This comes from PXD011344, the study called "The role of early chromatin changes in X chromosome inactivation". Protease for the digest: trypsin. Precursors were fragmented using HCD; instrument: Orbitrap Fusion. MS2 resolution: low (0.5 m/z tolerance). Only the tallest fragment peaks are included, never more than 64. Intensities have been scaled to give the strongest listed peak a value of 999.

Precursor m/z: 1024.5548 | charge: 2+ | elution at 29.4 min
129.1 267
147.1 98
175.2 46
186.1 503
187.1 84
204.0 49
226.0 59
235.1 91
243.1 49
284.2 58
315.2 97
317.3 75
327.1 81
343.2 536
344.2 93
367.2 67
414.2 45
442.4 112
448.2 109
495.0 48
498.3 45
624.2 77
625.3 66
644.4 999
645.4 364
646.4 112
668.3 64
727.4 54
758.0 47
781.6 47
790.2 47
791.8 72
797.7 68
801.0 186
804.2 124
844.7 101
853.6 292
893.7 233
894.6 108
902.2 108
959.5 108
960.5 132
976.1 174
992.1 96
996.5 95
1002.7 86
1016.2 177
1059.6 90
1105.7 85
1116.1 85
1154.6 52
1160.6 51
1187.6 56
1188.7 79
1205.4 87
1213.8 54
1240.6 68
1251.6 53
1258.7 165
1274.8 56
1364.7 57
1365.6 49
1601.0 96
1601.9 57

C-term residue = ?
Lysine [K].

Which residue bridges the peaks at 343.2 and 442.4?
The residue matching the gap of 99.2 is valine (V), residue mass 99.1.

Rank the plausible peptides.
  MMGKPQTSGAYVLNKVPVK - 99%

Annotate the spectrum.
129.1 -> y1-H2O, 147.1 -> y1, 235.1 -> a2, 343.2 -> y3, 442.4 -> y4, 448.2 -> b4, 797.7 -> y7, 801.0 -> y15^2, 853.6 -> b16^2, 893.7 -> y17^2, 902.2 -> b17^2, 1059.6 -> y9, 1187.6 -> y11, 1251.6 -> b12, 1274.8 -> y12, 1364.7 -> b13, 1365.6 -> b13 M+1, 1601.0 -> y15, 1601.9 -> y15 M+1